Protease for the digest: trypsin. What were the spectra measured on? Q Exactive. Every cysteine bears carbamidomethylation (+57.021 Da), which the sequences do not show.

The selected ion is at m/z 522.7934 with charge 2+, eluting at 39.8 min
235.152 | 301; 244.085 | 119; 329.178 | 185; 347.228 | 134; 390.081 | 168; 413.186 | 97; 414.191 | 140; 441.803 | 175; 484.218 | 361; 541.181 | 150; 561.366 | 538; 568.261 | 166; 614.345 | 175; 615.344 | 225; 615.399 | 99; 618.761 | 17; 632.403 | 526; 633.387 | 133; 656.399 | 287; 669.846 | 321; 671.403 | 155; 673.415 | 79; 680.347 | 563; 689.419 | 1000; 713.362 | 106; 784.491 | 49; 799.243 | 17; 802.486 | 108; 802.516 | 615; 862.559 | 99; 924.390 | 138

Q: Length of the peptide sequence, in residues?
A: It contains 10 residues.

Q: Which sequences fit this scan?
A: (-17.03)-QMLGATLVTK
P(correct): 99%

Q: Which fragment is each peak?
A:
m/z 689.419: y7
m/z 802.516: y8
m/z 680.347: b7-H2O
m/z 561.366: y5
m/z 632.403: y6
m/z 484.218: b5
m/z 671.403: y7-H2O
m/z 347.228: y3
m/z 413.186: b4
m/z 784.491: y8-H2O